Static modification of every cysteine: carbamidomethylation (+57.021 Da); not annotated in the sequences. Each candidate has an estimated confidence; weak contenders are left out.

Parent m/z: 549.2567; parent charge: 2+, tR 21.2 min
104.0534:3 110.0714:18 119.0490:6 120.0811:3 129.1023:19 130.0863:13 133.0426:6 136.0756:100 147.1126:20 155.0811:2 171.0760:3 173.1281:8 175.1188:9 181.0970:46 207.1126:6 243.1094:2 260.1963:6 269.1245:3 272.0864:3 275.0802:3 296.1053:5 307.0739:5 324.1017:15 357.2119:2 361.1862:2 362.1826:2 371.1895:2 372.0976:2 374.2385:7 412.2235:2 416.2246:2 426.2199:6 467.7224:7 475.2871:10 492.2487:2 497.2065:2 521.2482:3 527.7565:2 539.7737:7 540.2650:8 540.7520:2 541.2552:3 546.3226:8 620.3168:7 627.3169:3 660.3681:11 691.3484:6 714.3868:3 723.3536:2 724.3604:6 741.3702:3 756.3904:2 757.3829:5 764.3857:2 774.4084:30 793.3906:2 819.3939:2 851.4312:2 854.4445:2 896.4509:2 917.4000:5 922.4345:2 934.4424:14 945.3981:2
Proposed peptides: {"YCNNATNLK": 0.99}
Chemical formula: C45H72N14O16S
Theoretical neutral mass: 1096.4971 Da
Precursor error: +1.6 ppm
Intensity explained: 57%
Bonds covered: 8 of 8
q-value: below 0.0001
Taxon: Homo sapiens
Precursor neutral mass: 1096.499 Da
Peak annotations: 129.1023 (y_1-H2O), 130.0863 (y_1-NH3), 133.0426 (Imm-C(cam)), 136.0756 (Imm-Y), 147.1126 (y_1), 260.1963 (y_2), 275.0802 (internal CN), 296.1053 (a_2), 324.1017 (b_2), 357.2119 (y_3-NH3), 374.2385 (y_3), 467.7224 (y_8^2+), 475.2871 (y_4), 546.3226 (y_5), 660.3681 (y_6), 756.3904 (y_7-H2O), 757.3829 (y_7-NH3), 774.4084 (y_7), 934.4424 (y_8)

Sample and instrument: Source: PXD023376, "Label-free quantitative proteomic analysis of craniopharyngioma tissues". Derived from Homo sapiens. Recorded for this sample: material: tumor tissue; clinical group: papillary craniopharyngioma. Digestion was done with trypsin. Mass spectrometer Q Exactive Plus, fragmentation HCD.